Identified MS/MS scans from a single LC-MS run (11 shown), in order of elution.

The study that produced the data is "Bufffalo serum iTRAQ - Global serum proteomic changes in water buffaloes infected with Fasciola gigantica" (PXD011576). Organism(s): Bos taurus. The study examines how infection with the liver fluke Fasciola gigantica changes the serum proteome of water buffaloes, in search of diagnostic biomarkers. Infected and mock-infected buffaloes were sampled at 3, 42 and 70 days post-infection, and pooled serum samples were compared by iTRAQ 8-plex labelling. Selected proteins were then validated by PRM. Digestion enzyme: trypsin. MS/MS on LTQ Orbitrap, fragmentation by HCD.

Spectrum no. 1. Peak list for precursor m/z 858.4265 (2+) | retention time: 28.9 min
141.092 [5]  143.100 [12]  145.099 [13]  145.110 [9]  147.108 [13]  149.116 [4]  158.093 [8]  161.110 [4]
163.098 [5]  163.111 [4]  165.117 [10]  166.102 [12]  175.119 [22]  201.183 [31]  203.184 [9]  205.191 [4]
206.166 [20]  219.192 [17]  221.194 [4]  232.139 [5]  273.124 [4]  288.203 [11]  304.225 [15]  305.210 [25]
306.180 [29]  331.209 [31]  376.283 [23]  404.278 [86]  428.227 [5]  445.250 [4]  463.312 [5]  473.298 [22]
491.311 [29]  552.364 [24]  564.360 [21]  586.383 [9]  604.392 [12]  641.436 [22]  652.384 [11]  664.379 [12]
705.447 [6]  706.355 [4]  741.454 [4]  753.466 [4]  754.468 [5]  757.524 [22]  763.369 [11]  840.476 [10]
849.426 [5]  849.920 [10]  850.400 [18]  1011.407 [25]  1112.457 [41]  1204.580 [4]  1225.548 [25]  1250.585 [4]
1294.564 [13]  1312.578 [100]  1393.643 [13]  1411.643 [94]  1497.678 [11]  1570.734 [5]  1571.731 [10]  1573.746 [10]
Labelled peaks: 175.119 y(1) +R, 232.139 y(2) +G, 331.209 y(3) +V, 445.250 y(4) +N, 706.355 y(7) +SSS, 763.369 y(8) +G, 850.400 y(9) +S, 1011.407 y(10) +C[+58.0055], 1112.457 y(11) +T, 1225.548 y(12) +I, 1312.578 y(13) +S, 404.278 b(1) +[+304.2054]-V, 491.311 b(2) +S, 604.392 b(3) +I, 705.447 b(4) +T, 158.093 y(1)-17, 428.227 y(4)-17, 1294.564 y(13)-18, 473.298 b(2)-18, 586.383 b(3)-18, 376.283 a(1), 463.312 a(2), 849.426 p-18^2, 849.920 p-17^2, 305.210 whole tag
Best candidate: [+304.2054]-VSITC[+58.0055]SGSSSNVGR, 90%

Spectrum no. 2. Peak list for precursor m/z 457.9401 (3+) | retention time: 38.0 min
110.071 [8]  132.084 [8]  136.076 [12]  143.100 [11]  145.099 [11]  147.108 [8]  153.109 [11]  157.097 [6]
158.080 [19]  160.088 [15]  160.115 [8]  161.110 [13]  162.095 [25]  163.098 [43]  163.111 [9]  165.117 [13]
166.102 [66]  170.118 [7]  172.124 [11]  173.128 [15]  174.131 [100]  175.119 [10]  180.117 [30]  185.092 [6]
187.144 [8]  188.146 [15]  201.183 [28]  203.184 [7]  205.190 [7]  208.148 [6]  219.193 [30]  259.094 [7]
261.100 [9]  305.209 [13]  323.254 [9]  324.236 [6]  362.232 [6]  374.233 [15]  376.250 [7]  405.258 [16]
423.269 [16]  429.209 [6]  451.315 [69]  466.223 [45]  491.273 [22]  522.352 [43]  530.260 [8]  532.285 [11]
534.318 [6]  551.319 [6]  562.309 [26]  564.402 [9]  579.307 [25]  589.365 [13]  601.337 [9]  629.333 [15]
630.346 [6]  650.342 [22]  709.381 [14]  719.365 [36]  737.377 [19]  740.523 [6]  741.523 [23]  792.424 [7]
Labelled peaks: 451.315 y(1) +K[+304.2054], 522.352 y(2) +A, 466.223 b(1) +[+304.2054]-C[+58.0055], 579.307 b(2) +L, 650.342 b(3) +A, 737.377 b(4) +S, 719.365 b(4)-18, 709.381 a(4), 305.209 whole tag
Best candidate: [+304.2054]-C[+58.0055]LASIAK[+304.2054], 90%
Taxon: Bos taurus

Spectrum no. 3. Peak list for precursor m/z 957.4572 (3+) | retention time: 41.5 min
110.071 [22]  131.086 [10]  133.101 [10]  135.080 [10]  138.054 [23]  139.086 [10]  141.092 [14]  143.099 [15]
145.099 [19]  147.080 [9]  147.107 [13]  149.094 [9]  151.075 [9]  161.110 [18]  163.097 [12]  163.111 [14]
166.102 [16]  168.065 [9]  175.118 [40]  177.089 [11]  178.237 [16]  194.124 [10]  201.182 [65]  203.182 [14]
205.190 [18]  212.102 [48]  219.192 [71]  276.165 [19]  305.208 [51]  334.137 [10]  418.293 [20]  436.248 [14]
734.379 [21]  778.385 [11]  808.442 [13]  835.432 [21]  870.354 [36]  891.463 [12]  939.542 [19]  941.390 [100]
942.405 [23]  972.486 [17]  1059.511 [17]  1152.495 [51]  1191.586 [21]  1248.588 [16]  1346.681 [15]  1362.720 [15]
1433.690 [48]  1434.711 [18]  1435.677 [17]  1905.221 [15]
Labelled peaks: 175.118 y(1) +R, 734.379 y(8), 835.432 y(9) +T, 972.486 y(10) +H, 1059.511 y(11) +S, 1346.681 y(14) +VST, 1433.690 y(15) +S, 436.248 b(1) +[+304.2054]-M, 870.354 b(5), 941.390 b(6) +A, 1152.495 b(8) +PN, 1435.677 p^2, 110.071 imm(H)
Best candidate: [+304.2054]-MSGEC[+58.0055]APNVSVSVSTSHTTISGGGSR, 90%
Taxon: Homo sapiens

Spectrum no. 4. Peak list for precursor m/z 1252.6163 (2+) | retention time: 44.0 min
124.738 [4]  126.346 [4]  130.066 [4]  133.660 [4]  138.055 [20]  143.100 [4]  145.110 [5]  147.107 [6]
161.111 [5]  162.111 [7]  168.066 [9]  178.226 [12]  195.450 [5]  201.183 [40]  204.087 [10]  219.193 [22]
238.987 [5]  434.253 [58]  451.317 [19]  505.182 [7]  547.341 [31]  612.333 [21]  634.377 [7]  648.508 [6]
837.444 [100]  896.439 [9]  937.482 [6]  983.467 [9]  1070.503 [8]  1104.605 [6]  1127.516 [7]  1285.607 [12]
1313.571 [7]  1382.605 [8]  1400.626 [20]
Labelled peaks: 451.317 y(1) +K[+304.2054], 612.333 y(2) +C[+58.0055], 837.444 y(4) +PQ, 1104.605 y(7) +PAV, 434.253 b(1) +[+304.2054]-E, 547.341 b(2) +L, 634.377 b(3) +S, 896.439 b(5) +C[+58.0055]T, 983.467 b(6) +S, 1070.503 b(7) +S, 1127.516 b(8) +G, 1400.626 b(10) +WS, 1382.605 b(10)-18
Best candidate: [+304.2054]-ELSC[+58.0055]TSSGWSPAVPQC[+58.0055]K[+304.2054], 90%

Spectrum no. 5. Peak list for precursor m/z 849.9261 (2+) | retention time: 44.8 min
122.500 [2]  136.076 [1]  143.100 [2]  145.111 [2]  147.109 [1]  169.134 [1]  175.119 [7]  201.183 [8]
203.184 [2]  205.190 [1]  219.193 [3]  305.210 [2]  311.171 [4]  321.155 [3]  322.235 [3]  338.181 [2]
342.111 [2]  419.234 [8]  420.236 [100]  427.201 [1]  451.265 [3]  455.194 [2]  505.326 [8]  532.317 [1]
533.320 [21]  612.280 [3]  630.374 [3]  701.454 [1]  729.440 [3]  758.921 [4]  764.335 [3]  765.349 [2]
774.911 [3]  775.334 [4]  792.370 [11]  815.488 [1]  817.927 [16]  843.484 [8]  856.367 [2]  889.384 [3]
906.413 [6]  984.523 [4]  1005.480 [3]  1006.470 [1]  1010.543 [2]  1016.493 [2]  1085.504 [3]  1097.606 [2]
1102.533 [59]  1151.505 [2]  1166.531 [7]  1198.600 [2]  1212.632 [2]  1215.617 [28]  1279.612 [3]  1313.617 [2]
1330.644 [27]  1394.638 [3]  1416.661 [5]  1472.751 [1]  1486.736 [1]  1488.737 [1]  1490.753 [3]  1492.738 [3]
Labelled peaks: 175.119 y(1) +R, 338.181 y(2) +Y, 451.265 y(3) +I, 612.280 y(4) +C[+58.0055], 856.367 y(6) +PM[+15.9949], 1166.531 y(9) +PVN, 1279.612 y(10) +I, 420.236 b(1) +[+304.2054]-D, 533.320 b(2) +I, 630.374 b(3) +P, 729.440 b(4) +V, 843.484 b(5) +N, 321.155 y(2)-17, 792.370 y(6)-64, 906.413 y(7)-64, 1005.480 y(8)-64, 1102.533 y(9)-64, 1215.617 y(10)-64, 505.326 a(2), 815.488 a(5), 817.927 p-64^2, 311.171 internal PVN, 136.076 imm(Y), 305.210 whole tag
Best candidate: [+304.2054]-DIPVNPM[+15.9949]C[+58.0055]IYR, 90%
Taxon: Bos taurus

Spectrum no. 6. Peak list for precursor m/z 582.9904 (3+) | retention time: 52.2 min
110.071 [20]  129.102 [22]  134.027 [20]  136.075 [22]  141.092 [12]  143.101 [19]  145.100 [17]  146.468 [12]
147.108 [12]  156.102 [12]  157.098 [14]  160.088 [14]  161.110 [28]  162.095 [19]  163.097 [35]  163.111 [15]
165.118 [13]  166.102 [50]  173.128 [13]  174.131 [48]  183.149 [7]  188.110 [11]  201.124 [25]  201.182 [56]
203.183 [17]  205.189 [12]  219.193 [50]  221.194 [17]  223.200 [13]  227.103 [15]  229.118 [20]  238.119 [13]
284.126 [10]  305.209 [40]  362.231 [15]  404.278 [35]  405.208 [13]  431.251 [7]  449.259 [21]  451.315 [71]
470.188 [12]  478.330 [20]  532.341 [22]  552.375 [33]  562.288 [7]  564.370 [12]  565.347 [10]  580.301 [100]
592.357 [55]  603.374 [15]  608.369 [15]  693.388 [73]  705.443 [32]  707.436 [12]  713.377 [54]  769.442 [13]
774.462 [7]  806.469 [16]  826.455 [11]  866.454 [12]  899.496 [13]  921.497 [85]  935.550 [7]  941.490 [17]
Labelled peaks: 451.315 y(1) +K[+304.2054], 713.377 y(3) +C[+58.0055]T, 826.455 y(4) +I, 941.490 y(5) +D, 362.231 b(1) +[+304.2054]-G, 449.259 b(2) +S, 580.301 b(3) +M, 693.388 b(4) +I, 806.469 b(5) +L, 921.497 b(6) +D, 431.251 b(2)-18, 562.288 b(3)-18, 305.209 whole tag
Best candidate: [+304.2054]-GSMILDIC[+58.0055]TK[+304.2054], 90%
Taxon: Bos taurus

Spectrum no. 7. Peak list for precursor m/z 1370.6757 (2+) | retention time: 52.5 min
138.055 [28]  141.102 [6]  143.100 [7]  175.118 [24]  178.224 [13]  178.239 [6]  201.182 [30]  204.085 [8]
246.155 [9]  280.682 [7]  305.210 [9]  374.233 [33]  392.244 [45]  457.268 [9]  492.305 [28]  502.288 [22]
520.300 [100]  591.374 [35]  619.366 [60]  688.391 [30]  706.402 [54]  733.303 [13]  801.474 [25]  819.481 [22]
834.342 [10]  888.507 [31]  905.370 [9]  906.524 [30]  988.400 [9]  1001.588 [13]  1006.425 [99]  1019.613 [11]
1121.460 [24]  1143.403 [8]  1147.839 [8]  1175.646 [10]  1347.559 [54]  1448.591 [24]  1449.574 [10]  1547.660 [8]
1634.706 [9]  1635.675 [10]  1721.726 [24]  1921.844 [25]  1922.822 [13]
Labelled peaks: 175.118 y(1) +R, 246.155 y(2) +A, 733.303 y(5) +YYC[+58.0055], 834.342 y(6) +T, 905.370 y(7) +A, 1547.660 y(13), 1634.706 y(14) +S, 1721.726 y(15) +S, 1921.844 y(17) +SL, 392.244 b(1) +[+304.2054]-S, 520.300 b(2) +Q, 619.366 b(3) +V, 706.402 b(4) +S, 819.481 b(5) +L, 906.524 b(6) +S, 1019.613 b(7) +L, 502.288 b(2)-18, 688.391 b(4)-18, 801.474 b(5)-18, 888.507 b(6)-18, 1001.588 b(7)-18, 1175.646 b(9)-18, 492.305 a(2), 591.374 a(3), 305.210 whole tag
Best candidate: [+304.2054]-SQVSLSLSSLTPEDSATYYC[+58.0055]AR, 90%

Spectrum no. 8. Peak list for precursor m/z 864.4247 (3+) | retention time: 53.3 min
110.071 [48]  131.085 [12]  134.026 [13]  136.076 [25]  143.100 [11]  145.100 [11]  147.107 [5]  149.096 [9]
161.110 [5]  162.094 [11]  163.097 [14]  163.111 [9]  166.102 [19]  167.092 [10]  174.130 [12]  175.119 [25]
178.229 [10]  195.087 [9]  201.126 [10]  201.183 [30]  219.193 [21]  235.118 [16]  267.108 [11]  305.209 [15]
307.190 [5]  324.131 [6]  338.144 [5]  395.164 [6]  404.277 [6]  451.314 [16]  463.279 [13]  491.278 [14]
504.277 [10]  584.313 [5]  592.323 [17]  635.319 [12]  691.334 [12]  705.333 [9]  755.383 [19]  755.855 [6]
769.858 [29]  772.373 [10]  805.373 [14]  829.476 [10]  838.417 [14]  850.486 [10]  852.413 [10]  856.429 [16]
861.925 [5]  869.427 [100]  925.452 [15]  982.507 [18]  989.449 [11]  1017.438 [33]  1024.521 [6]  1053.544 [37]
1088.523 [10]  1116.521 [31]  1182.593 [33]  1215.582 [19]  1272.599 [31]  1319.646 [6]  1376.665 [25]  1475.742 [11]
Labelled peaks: 175.119 y(1) +R, 504.277 y(4) +VTE, 635.319 y(5) +M, 772.373 y(6) +H, 869.427 y(7) +P, 982.507 y(8) +L, 1053.544 y(9) +A, 1182.593 y(10) +E, 1319.646 y(11) +H, 1376.665 y(12) +G, 1475.742 y(13) +V, 491.278 b(2) +[+304.2054]-GE, 592.323 b(3) +T, 755.383 b(4) +Y, 856.429 b(5) +T, 1017.438 b(6) +C[+58.0055], 1116.521 b(7) +V, 1215.582 b(8) +V, 1272.599 b(9) +G, 705.333 b(10)^2 +H, 769.858 b(11)^2 +E, 805.373 b(12)^2 +A, 861.925 b(13)^2 +L, 852.413 y(7)-17, 838.417 b(5)-18, 463.279 a(2), 989.449 a(6), 1088.523 a(7), 167.092 internal GH-28, 195.087 internal GH, 235.118 internal PH, 267.108 internal HE, 324.131 internal GHE, 338.144 internal HEA, 395.164 internal GHEA, 110.071 imm(H), 136.076 imm(Y), 305.209 whole tag
Best candidate: [+304.2054]-GETYTC[+58.0055]VVGHEALPHMVTER, 90%

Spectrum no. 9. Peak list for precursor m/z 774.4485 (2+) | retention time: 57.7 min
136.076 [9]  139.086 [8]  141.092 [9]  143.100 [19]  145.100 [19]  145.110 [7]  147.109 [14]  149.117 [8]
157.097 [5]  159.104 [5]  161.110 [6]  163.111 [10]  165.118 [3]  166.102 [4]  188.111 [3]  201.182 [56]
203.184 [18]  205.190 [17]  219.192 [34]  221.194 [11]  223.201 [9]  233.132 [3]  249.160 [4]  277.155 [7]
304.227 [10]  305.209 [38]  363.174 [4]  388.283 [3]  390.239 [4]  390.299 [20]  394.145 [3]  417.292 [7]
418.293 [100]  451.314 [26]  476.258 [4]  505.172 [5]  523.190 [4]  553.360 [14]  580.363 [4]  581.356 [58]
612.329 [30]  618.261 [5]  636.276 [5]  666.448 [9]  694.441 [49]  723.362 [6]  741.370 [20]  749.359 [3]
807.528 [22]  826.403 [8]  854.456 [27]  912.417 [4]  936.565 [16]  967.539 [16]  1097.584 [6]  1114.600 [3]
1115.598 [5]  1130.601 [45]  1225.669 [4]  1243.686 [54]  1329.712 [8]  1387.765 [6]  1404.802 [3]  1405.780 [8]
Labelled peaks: 451.314 y(1) +K[+304.2054], 612.329 y(2) +C[+58.0055], 741.370 y(3) +E, 854.456 y(4) +L, 967.539 y(5) +L, 1130.601 y(6) +Y, 418.293 b(1) +[+304.2054]-I, 581.356 b(2) +Y, 694.441 b(3) +L, 807.528 b(4) +L, 936.565 b(5) +E, 1097.584 b(6) +C[+58.0055], 723.362 y(3)-18, 390.299 a(1), 553.360 a(2), 666.448 a(3), 249.160 internal YL-28, 277.155 internal YL, 390.239 internal YLL, 136.076 imm(Y), 305.209 whole tag
Best candidate: [+304.2054]-IYLLEC[+58.0055]K[+304.2054], 90%
Taxon: Bos taurus

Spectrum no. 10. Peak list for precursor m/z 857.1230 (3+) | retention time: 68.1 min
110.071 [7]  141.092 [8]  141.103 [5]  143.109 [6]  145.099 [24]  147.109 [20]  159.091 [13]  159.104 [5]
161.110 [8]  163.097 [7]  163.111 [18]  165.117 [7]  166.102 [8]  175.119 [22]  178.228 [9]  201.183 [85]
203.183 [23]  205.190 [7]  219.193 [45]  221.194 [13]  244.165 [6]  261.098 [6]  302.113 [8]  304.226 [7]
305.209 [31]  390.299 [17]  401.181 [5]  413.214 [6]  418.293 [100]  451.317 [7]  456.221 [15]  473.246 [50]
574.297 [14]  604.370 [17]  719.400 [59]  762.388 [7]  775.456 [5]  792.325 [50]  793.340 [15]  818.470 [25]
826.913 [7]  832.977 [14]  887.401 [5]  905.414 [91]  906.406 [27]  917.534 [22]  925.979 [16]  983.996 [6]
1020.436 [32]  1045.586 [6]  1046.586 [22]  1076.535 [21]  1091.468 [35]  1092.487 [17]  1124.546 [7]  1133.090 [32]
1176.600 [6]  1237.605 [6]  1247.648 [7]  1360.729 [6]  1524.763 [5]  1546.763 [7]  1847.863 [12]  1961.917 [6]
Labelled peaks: 175.119 y(1) +R, 473.246 y(5), 574.297 y(6) +T, 792.325 y(8) +GC[+58.0055], 905.414 y(9) +I, 1020.436 y(10) +D, 1091.468 y(11) +A, 762.388 y(12)^2 +K[+304.2054], 826.913 y(13)^2 +E, 925.979 y(15)^2 +VV, 1076.535 y(17)^2 +WD, 418.293 b(1) +[+304.2054]-I, 604.370 b(2) +W, 719.400 b(3) +D, 818.470 b(4) +V, 917.534 b(5) +V, 1046.586 b(6) +E, 775.456 b(8)^2 +K[+304.2054]A, 832.977 b(9)^2 +D, 456.221 y(5)-17, 887.401 y(9)-18, 390.299 a(1), 302.113 internal WD, 401.181 internal WDV, 159.091 imm(W), 305.209 whole tag
Best candidate: [+304.2054]-IWDVVEK[+304.2054]ADIGC[+58.0055]TPGSGR, 90%
Taxon: Bos taurus

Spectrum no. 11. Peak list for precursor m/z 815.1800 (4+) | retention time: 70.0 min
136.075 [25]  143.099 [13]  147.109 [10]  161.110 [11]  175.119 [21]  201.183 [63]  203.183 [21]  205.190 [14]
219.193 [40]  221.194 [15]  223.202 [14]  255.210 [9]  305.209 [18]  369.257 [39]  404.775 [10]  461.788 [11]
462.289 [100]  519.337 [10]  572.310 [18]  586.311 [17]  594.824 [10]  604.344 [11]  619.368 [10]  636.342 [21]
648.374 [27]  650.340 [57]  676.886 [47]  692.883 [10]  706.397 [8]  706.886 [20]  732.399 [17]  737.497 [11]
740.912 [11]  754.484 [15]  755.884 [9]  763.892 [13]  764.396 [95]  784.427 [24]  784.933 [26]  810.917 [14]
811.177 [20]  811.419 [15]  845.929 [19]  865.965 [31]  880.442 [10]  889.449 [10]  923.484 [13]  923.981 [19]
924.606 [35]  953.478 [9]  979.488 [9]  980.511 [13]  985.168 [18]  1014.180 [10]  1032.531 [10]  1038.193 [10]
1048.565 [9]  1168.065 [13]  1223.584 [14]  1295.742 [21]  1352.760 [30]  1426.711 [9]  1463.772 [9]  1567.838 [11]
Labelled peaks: 175.119 y(1) +R, 754.484 y(3) +FK[+304.2054], 924.606 y(5) +GL, 519.337 y(6)^2 +L, 1295.742 y(8) +PC[+58.0055], 648.374 y(8)^2, 1352.760 y(9) +G, 676.886 y(9)^2, 740.912 y(10)^2 +Q, 1567.838 y(11) +S, 784.427 y(11)^2, 865.965 y(12)^2 +Y, 923.484 y(13)^2 +D, 1168.065 y(17)^2, 369.257 b(1)^2 +[+304.2054]-K[+304.2054], 404.775 b(2)^2 +A, 462.289 b(3)^2 +D, 586.311 b(5)^2 +SC[+58.0055], 650.340 b(6)^2 +Q, 706.886 b(7)^2 +L, 764.396 b(8)^2 +D, 845.929 b(9)^2 +Y, 889.449 b(10)^2 +S, 953.478 b(11)^2 +Q, 1463.772 y(10)-17, 732.399 y(10)-17^2, 755.884 b(8)-17^2, 880.442 b(10)-18^2, 810.917 p-17^4, 136.075 imm(Y), 305.209 whole tag, 784.933 y(11)^2+i, 923.981 y(13)^2+i
Best candidate: [+304.2054]-K[+304.2054]ADSC[+58.0055]QLDYSQGPC[+58.0055]LGLFK[+304.2054]R, 90%